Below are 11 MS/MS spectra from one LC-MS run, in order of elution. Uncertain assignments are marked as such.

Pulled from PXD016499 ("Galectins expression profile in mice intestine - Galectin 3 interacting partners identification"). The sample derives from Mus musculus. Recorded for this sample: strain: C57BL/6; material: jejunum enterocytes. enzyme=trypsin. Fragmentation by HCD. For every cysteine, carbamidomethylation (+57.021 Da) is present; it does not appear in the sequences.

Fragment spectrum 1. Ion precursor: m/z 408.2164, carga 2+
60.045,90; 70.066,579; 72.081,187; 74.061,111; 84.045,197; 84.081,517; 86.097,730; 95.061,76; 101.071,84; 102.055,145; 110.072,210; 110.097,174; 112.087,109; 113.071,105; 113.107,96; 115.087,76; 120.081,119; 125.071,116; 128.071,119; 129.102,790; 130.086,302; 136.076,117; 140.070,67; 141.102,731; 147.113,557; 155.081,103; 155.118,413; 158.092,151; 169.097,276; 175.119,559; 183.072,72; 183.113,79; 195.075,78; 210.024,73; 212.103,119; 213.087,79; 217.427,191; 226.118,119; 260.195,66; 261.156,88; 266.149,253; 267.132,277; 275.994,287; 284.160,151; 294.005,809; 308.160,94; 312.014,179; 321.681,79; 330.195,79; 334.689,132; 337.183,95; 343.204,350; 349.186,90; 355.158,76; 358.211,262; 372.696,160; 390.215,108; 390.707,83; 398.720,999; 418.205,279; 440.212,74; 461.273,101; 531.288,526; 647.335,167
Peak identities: [(147.11, "y1"), (260.20, "y2"), (461.27, "y4"), (647.34, "y6"), (169.10, "b2"), (226.12, "b3"), (355.16, "b4"), (129.10, "y1-18"), (130.09, "y1-17"), (70.07, "a1"), (141.10, "a2"), (60.05, "S immonium"), (84.05, "E-18 immonium"), (84.08, "K-17 immonium"), (86.10, "L/I immonium"), (102.06, "E immonium")]
Match: [Delta:H(2)C(2)]-AAGESNLK
Confidence: 55%

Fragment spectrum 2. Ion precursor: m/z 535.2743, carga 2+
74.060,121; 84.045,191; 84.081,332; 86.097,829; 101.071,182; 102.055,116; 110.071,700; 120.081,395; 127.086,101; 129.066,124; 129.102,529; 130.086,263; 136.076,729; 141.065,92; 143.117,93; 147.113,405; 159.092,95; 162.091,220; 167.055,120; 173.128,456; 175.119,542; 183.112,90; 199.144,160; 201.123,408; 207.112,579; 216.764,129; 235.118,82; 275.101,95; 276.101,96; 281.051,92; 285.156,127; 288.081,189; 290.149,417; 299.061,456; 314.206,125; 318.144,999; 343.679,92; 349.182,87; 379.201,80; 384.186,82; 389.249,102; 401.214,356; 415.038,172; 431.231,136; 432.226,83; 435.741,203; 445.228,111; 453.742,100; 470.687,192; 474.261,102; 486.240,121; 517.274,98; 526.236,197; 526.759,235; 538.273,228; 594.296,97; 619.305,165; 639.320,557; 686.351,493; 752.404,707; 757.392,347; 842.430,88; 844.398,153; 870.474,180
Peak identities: [(175.12, "y1"), (401.21, "y3"), (538.27, "y4"), (639.32, "y5"), (752.40, "y6"), (318.14, "b2"), (431.23, "b3"), (384.19, "y3-17"), (432.23, "y7-17^2"), (162.09, "a1"), (290.15, "a2"), (526.76, "precursor-17^2"), (235.12, "internal HP"), (74.06, "T immonium"), (84.05, "E-18 immonium"), (86.10, "L/I immonium"), (101.07, "Q immonium"), (102.06, "E immonium"), (110.07, "H immonium"), (136.08, "Y immonium")]
Match: [Delta:H(2)C(2)]-YQITHPER
Confidence: 85%
Intensity explained: 46%
Stretches of unproven order: Y1-Q2, P6-E7

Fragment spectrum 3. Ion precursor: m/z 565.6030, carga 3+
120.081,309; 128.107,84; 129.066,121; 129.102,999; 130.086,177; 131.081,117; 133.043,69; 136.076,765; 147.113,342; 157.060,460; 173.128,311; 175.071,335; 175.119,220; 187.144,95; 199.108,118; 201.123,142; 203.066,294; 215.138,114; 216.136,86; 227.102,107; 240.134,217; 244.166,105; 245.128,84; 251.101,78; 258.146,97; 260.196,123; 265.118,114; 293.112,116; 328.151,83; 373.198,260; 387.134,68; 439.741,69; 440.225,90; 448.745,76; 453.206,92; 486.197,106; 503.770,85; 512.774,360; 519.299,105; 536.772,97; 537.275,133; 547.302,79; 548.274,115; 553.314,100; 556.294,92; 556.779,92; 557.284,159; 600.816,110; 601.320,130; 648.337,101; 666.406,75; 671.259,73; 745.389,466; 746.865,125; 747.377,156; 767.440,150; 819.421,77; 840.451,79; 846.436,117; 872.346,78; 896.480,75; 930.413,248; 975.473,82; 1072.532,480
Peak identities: [(147.11, "y1"), (260.20, "y2"), (519.30, "y4"), (648.34, "y5"), (745.39, "y6"), (373.20, "y6^2"), (846.44, "y7"), (975.47, "y8"), (1072.53, "y9"), (536.77, "y9^2"), (600.82, "y10^2"), (746.87, "y12^2"), (203.07, "b2"), (129.10, "y1-18"), (130.09, "y1-17"), (175.07, "a2"), (328.15, "internal PET"), (387.13, "internal PEC"), (486.20, "internal PECV"), (133.04, "C(cam) immonium"), (136.08, "Y immonium"), (601.32, "y10^2 13C")]
Match: SDYEKPETPECVLK
Confidence: 99%
Formula: C73H115N17O27S
Intensity explained: 49%
Stretches of unproven order: S1-D2, Y3-E4, C11-V12

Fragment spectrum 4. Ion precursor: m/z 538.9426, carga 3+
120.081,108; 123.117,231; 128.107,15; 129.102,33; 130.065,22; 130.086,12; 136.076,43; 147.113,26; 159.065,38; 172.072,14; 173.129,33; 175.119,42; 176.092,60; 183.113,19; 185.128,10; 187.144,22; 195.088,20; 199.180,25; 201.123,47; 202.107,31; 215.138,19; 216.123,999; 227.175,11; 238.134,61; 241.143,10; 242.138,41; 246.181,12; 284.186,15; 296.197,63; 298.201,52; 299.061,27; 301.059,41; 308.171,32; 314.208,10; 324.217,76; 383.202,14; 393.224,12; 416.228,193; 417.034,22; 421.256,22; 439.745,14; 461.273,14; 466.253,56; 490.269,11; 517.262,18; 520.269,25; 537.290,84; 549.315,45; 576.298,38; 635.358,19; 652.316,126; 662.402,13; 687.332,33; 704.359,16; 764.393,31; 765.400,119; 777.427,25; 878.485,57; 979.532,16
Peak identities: [(147.11, "y1"), (246.18, "y2"), (461.27, "y4"), (576.30, "y5"), (704.36, "y6"), (195.09, "b2"), (308.17, "b3"), (421.26, "b4"), (635.36, "b6"), (764.39, "b7"), (520.27, "b9^2"), (129.10, "y1-18"), (130.09, "y1-17"), (687.33, "y6-17"), (120.08, "F immonium")]
Match: GHILVDEFQN[Deamidated]TNVK
Confidence: 85%
Close rivals: GHILVDEFQNTN[Deamidated]VK, 5%
Formula: C71H111N19O24
Intensity explained: 13%
Stretches of unproven order: G1-H2, V5-D6, T11-N12

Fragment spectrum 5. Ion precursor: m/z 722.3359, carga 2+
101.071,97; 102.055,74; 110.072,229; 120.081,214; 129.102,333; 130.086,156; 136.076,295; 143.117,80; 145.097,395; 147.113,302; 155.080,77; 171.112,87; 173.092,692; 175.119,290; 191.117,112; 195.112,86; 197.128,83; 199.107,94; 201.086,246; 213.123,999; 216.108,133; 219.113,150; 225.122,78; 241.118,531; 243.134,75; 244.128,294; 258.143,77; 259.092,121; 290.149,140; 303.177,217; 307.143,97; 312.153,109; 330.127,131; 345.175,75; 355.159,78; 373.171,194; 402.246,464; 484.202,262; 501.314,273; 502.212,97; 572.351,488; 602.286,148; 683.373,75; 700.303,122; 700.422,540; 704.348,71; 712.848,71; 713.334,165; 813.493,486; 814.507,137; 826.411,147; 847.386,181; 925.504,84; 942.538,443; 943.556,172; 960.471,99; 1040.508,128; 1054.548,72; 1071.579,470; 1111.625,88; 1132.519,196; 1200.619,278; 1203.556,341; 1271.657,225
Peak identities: [(147.11, "y1"), (307.14, "y2"), (847.39, "y6"), (960.47, "y7"), (1132.52, "y9"), (1203.56, "y10"), (602.29, "y10^2"), (241.12, "b2"), (312.15, "b3"), (484.20, "b5"), (129.10, "y1-18"), (130.09, "y1-17"), (213.12, "a2"), (713.33, "precursor-18^2"), (101.07, "Q immonium"), (110.07, "H immonium"), (120.08, "F immonium")]
Match: [Delta:H(2)C(2)]-DVAGDIFHQQCK
Confidence: 70%

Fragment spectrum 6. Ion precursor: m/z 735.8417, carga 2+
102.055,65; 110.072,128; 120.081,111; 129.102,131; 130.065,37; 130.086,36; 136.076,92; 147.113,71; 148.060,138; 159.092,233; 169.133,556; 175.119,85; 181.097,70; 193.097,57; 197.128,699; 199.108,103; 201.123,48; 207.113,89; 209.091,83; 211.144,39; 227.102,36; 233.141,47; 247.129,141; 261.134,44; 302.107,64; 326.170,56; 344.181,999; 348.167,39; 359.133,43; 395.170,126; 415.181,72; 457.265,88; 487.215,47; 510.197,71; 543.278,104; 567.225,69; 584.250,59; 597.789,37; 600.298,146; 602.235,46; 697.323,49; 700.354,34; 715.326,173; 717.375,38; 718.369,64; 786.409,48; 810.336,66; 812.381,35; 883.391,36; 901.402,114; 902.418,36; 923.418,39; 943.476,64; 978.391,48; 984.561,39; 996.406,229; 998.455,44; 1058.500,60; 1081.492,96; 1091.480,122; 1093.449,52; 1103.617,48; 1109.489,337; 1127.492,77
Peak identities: [(148.06, "y1"), (247.13, "y2"), (344.18, "y3"), (457.27, "y4"), (943.48, "y9"), (1058.50, "y10"), (227.10, "b2"), (1127.49, "b10"), (326.17, "y3-18"), (209.09, "b2-18"), (395.17, "b3-18"), (510.20, "b4-18"), (567.23, "b5-18"), (810.34, "b7-18"), (996.41, "b9-18"), (1109.49, "b10-18"), (102.06, "a1"), (199.11, "a2"), (169.13, "internal PV-28"), (197.13, "internal PV"), (211.14, "internal LP"), (359.13, "internal WDG"), (415.18, "internal DGEL"), (159.09, "W immonium")]
Match: EPWDGKDGELPVE
Confidence: 99%
Formula: C65H95N15O24
Intensity explained: 62%
Stretches of unproven order: E1-P2, G5-E9

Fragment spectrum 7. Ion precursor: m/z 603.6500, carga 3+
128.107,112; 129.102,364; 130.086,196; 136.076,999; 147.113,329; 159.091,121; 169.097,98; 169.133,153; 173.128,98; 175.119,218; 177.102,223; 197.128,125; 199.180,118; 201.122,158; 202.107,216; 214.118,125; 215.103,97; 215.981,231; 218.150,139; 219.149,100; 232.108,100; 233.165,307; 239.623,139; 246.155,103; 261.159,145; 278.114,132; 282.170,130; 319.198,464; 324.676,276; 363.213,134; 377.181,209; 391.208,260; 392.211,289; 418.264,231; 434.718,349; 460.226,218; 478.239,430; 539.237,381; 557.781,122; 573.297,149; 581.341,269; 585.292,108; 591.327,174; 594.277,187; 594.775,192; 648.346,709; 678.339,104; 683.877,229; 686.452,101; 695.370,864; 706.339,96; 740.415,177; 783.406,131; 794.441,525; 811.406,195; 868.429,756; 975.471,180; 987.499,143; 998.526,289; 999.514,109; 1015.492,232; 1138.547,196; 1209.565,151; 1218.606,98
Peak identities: [(147.11, "y1"), (218.15, "y2"), (319.20, "y3"), (418.26, "y4"), (695.37, "y6"), (794.44, "y7"), (998.53, "y9"), (1218.61, "y11"), (197.13, "b2"), (391.21, "b4"), (478.24, "b5"), (239.62, "b5^2"), (591.33, "b6"), (648.35, "b7"), (324.68, "b7^2"), (811.41, "b8"), (868.43, "b9"), (434.72, "b9^2"), (1015.49, "b10"), (557.78, "b11^2"), (129.10, "y1-18"), (130.09, "y1-17"), (201.12, "y2-17"), (678.34, "y6-17"), (460.23, "b5-18"), (169.13, "a2"), (363.21, "a4"), (987.50, "a10"), (214.12, "internal VN"), (278.11, "internal NY"), (377.18, "internal VNY"), (136.08, "Y immonium")]
Match: [Delta:H(2)C(2)]-VAGHSLGYGFVNYVTAK
Confidence: 85%
Intensity explained: 64%
Stretches of unproven order: V1-A2, G3-H4, N12-Y13

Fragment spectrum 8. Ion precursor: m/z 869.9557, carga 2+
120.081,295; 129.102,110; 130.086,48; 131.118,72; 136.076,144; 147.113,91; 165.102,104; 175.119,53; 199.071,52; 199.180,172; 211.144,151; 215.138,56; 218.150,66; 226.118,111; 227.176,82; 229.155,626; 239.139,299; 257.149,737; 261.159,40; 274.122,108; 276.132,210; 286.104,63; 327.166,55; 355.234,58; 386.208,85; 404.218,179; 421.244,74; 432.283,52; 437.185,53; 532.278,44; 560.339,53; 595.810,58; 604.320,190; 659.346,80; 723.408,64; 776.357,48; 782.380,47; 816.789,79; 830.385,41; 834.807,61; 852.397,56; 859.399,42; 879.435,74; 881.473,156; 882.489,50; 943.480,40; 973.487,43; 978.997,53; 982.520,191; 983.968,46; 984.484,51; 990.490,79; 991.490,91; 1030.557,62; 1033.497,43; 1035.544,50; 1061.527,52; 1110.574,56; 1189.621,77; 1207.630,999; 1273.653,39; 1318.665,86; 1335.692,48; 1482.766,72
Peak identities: [(147.11, "y1"), (218.15, "y2"), (432.28, "y4"), (560.34, "y5"), (723.41, "y6"), (881.47, "y8"), (982.52, "y9"), (1110.57, "y10"), (1207.63, "y11"), (604.32, "y11^2"), (1335.69, "y12"), (1482.77, "y13"), (257.15, "b2"), (404.22, "b3"), (532.28, "b4"), (129.10, "y1-18"), (130.09, "y1-17"), (1189.62, "y11-18"), (595.81, "y11-17^2"), (1318.67, "y12-17"), (659.35, "y12-18^2"), (239.14, "b2-18"), (386.21, "b3-18"), (229.16, "a2"), (215.14, "internal TL"), (226.12, "internal QP"), (261.16, "internal LF"), (276.13, "internal FQ"), (327.17, "internal PQT"), (120.08, "F immonium"), (136.08, "Y immonium")]
Match: [Acetyl]-TLFQPQTGTYQTLAK
Confidence: 75%

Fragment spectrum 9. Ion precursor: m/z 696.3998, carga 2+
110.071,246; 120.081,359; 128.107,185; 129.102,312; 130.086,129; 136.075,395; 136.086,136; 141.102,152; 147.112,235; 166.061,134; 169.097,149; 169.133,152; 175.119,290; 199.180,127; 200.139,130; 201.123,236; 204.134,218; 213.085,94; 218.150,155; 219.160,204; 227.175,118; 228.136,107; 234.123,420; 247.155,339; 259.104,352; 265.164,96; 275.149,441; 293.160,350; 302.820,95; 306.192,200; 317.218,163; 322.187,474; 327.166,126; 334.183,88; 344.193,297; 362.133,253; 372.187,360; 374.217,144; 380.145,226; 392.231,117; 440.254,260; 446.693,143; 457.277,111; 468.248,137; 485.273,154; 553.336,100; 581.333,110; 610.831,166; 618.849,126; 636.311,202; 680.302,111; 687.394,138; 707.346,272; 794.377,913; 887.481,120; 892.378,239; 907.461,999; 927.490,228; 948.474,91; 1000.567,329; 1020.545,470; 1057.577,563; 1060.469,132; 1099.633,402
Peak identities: [(147.11, "y1"), (218.15, "y2"), (687.39, "y6"), (887.48, "y8"), (1000.57, "y9"), (1099.63, "y10"), (618.85, "y11^2"), (293.16, "b2"), (392.23, "b3"), (948.47, "b8"), (129.10, "y1-18"), (130.09, "y1-17"), (200.14, "y2-18"), (201.12, "y2-17"), (275.15, "b2-18"), (374.22, "b3-18"), (344.19, "b6-18^2"), (128.11, "a1"), (265.16, "a2"), (110.07, "H immonium")]
Match: [Acetyl]-IHVLEAQDLIAK
Confidence: 80%

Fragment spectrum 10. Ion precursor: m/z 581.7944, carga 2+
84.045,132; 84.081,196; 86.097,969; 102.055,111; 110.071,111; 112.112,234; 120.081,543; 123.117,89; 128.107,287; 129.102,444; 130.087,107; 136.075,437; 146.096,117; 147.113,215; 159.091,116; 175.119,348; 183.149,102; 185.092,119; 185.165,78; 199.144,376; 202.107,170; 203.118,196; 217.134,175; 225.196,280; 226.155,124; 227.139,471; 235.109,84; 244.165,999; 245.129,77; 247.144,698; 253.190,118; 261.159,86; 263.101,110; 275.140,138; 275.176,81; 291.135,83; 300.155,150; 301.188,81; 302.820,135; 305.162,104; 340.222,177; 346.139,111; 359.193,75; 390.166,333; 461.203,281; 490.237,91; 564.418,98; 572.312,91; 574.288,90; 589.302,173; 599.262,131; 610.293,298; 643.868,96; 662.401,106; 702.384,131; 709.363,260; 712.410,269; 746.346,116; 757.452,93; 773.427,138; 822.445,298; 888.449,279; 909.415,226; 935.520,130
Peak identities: [(147.11, "y1"), (244.17, "y2"), (359.19, "y3"), (490.24, "y4"), (589.30, "y5"), (702.38, "y6"), (773.43, "y7"), (888.45, "y8"), (275.14, "b2"), (390.17, "b3"), (461.20, "b4"), (574.29, "b5"), (129.10, "y1-18"), (130.09, "y1-17"), (226.16, "y2-18"), (227.14, "y2-17"), (247.14, "a2"), (235.11, "internal FD-28"), (263.10, "internal FD"), (300.16, "internal DAI"), (84.08, "K-17 immonium"), (86.10, "L/I immonium"), (120.08, "F immonium")]
Match: [Delta:H(2)C(2)]-TFDAIVMDPK
Confidence: 85%
Intensity explained: 50%
Stretches of unproven order: T1-F2

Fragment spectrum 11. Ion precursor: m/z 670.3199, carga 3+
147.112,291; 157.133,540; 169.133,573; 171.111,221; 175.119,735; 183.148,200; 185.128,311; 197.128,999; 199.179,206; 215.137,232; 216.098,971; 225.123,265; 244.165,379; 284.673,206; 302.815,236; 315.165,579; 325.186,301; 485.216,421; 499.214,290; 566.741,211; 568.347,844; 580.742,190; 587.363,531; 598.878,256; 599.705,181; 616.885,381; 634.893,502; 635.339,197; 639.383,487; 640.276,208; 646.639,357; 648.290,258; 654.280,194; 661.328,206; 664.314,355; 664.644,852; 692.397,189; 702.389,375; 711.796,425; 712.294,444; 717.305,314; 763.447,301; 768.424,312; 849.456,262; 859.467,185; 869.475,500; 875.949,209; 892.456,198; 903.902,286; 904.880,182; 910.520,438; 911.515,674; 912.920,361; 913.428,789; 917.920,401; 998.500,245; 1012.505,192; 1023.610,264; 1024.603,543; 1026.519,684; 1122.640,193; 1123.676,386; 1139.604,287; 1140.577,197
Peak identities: [(175.12, "y1"), (587.36, "y5"), (849.46, "y7"), (654.28, "y10^2"), (912.92, "y14^2"), (646.64, "y15^3"), (185.13, "b2"), (702.39, "b6"), (917.92, "b15^2"), (903.90, "y14-18^2"), (157.13, "a2"), (664.31, "precursor-18^3"), (664.64, "precursor-17^3")]
Match: ALEQFLQEYFDGNLKR with a calcium ion in place of two protons (+37.947 Da) (unlocalised)
Confidence: 40%